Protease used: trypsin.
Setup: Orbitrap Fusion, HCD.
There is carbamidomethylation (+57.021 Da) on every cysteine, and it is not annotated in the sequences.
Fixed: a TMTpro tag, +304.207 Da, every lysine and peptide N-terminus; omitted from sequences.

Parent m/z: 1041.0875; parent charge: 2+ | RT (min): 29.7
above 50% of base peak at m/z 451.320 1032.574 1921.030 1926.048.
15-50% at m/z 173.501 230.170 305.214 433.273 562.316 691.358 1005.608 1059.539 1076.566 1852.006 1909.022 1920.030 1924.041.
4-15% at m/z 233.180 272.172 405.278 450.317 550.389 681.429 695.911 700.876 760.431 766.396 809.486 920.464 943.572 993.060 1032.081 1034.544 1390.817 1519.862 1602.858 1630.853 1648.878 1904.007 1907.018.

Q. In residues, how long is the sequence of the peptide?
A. Peptide length = 12 residues.

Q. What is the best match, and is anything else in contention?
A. QEETQRPVQMVK
P(correct): 0.99
Not ruled out: nothing close

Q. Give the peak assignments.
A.
* 451.320 = y1
* 550.389 = y2
* 681.429 = y3
* 809.486 = y4
* 1005.608 = y6
* 1390.817 = y9
* 695.911 = y9(2+)
* 1519.862 = y10
* 760.431 = y10(2+)
* 433.273 = b1
* 562.316 = b2
* 691.358 = b3
* 920.464 = b5
* 1076.566 = b6
* 700.876 = b9(2+)
* 766.396 = b10(2+)
* 1630.853 = b11
* 1059.539 = b6-NH3
* 405.278 = a1
* 1602.858 = a11
* 1032.081 = p-H2O(2+)
* 1032.574 = p-NH3(2+)
* 305.214 = tag ion

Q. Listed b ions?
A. b1, b2, b3, b5, b6, b9, b10 and b11.

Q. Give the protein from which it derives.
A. EH domain-containing protein 3 (Ehd3, Q8R491), residues 399 to 410.

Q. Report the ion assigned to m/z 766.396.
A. m/z 766.396 is identified as b10(2+), representing the first 10 residues (QEETQRPVQM), charge 2+.